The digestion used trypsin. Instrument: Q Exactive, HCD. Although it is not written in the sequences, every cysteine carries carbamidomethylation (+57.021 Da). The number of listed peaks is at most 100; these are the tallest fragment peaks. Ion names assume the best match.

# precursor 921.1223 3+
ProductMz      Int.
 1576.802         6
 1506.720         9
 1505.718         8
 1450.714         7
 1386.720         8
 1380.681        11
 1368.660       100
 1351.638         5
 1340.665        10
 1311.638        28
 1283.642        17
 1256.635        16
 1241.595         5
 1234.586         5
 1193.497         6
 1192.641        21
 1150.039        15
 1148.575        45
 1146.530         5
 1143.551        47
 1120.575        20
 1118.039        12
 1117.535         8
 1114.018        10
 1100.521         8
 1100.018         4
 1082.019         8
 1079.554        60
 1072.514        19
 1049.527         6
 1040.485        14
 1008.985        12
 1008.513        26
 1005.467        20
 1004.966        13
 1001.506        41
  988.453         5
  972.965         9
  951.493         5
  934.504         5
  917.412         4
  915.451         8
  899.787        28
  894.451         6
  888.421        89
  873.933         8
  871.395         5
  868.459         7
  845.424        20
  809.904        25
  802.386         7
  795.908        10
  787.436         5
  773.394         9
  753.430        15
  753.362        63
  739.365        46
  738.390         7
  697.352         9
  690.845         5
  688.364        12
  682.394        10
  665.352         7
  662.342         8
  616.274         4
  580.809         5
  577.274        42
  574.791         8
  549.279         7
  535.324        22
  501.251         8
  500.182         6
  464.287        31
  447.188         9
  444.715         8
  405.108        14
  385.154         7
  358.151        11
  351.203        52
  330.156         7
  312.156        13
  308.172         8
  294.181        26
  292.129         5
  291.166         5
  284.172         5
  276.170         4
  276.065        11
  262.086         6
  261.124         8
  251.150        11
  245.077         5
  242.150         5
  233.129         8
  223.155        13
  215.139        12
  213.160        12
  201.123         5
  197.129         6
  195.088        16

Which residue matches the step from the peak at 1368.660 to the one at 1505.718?
Here the gap is 137.058, a match for histidine (H) with its residue mass of 137.059.

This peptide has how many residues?
25 residues long.

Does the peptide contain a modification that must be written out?
Yes, the peptide has oxidation on M17.

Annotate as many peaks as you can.
y2 at 294.181 | y3 at 351.203 | y4 at 464.287 | y5 at 535.324 | y6 at 682.394 | y7 at 753.430 | y8 at 868.459 | y10 at 1072.514 | y11 at 1143.551 | y12 at 1256.635 | y13^2 at 697.352 | y14 at 1450.714 | b5 at 577.274 | b7 at 773.394 | b8 at 888.421 | b8^2 at 444.715 | b9 at 1001.506 | b9^2 at 501.251 | b10 at 1148.575 | b10^2 at 574.791 | b11 at 1311.638 | b12 at 1368.660 | b13 at 1505.718 | b13^2 at 753.362 | b14^2 at 809.904 | b15^2 at 845.424 | b16^2 at 873.933 | b18^2 at 1004.966 | b19^2 at 1040.485 | b20^2 at 1114.018 | b23^2 at 1234.586 | y2-H2O at 276.170 | y9-CH4SO at 951.493 | y10-CH4SO at 1008.513 | y11-CH4SO at 1079.554 | y12-CH4SO at 1192.641 | y13-CH4SO^2 at 665.352 | y14-CH4SO at 1386.720 | b8-NH3 at 871.395 | b12-NH3 at 1351.638 | a5 at 549.279 | a10 at 1120.575 | a11 at 1283.642 | a12 at 1340.665 | p-CH4SO^3 at 899.787 | p-NH3^3 at 915.451 | int GH at 195.088 | int PV at 197.129 | int HI-CO at 223.155 | int IAG at 242.150 | int HI at 251.150 | int GSF at 292.129 | int GHI at 308.172 | int PVD at 312.156 | int YGH at 358.151 | b18^2 isotope at 1005.467 | b13 isotope at 1506.720

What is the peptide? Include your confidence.
RGSFEPVDLFYGHIAGM(+15.99)DAFALGFK
Confidence: 99%

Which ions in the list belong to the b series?
b5, b7, b8, b9, b10, b11, b12, b13, b14, b15, b16, b18, b19, b20 and b23.

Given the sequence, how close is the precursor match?
Against the calculated m/z of 921.1196, the error is +2.9 ppm.

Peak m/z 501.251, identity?
The annotation at m/z 501.251 is b9^2, which stands for the first 9 residues (RGSFEPVDL), charge 2+.

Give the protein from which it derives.
Xylose isomerase (xylA2, L7VN56, Thermoclostridium stercorarium), residues 345 to 369.